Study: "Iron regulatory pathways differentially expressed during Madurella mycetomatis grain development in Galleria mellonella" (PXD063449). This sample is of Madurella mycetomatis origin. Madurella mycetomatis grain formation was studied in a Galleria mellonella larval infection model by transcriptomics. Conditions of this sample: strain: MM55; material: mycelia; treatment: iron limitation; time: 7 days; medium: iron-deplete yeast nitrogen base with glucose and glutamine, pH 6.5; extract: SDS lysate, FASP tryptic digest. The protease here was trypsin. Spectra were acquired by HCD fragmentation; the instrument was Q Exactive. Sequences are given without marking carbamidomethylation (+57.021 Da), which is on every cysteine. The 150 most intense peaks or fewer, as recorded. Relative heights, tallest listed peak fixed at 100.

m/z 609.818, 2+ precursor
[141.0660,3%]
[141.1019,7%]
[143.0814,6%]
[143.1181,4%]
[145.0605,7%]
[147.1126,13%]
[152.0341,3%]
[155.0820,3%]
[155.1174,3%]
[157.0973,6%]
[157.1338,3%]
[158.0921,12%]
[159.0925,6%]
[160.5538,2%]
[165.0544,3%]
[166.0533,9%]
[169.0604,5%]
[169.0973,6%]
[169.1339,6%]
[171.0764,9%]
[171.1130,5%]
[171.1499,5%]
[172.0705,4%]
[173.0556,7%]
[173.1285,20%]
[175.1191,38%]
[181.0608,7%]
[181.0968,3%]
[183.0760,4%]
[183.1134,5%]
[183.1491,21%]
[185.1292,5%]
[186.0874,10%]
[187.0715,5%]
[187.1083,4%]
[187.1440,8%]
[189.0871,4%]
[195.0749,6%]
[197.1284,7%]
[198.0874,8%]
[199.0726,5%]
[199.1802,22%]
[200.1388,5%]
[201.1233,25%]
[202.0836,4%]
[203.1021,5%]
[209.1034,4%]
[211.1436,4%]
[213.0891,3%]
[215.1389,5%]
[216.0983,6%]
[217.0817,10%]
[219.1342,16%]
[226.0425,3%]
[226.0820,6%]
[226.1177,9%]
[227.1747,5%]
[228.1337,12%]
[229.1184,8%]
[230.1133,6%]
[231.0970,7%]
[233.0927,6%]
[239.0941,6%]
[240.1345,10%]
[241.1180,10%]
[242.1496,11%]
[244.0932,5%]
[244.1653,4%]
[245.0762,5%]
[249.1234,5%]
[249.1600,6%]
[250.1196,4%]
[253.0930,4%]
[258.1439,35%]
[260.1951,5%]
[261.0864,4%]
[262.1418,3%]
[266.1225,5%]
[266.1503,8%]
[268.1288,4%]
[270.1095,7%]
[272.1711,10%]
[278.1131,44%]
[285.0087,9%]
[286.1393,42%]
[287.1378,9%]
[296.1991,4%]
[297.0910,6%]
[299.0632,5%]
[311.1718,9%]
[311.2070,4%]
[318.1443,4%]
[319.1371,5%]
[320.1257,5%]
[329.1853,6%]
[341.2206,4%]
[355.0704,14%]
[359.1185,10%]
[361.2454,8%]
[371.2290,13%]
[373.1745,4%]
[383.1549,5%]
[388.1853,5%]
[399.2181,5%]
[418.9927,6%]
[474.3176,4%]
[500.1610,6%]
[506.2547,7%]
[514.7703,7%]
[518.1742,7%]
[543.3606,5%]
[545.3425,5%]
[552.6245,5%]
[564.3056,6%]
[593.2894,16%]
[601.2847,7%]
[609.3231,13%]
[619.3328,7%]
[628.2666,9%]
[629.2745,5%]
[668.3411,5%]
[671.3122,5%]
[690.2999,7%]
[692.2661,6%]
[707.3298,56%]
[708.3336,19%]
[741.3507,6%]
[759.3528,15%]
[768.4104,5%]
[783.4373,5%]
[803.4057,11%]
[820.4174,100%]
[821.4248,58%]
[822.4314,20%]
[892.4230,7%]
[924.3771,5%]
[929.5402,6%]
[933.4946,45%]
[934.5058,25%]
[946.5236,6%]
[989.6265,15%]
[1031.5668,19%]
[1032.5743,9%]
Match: N(+0.98)GIIINSTTER (0.98)
Molecular formula: C50H87N15O20 | Matched intensity: 38% | Protein's organism: Madurella mycetomatis | Order not shown by the fragments: N1-G2, T8-E10
Fragment annotation:
m/z 175.1191: y1 +R
m/z 506.2547: y4 +TTE
m/z 593.2894: y5 +S
m/z 707.3298: y6 +N
m/z 820.4174: y7 +I
m/z 933.4946: y8 +I
m/z 173.0556: b2 +N(+0.98)G
m/z 286.1393: b3 +I
m/z 399.2181: b4 +I
m/z 158.0921: y1-NH3
m/z 287.1378: y2-NH3
m/z 388.1853: y3-NH3
m/z 690.2999: y6-NH3
m/z 268.1288: b3-H2O
m/z 145.0605: a2
m/z 258.1439: a3
m/z 371.2290: a4
m/z 341.2206: int. IIN
m/z 708.3336: y6 iso1
m/z 821.4248: y7 iso1
m/z 822.4314: y7 iso2
m/z 934.5058: y8 iso1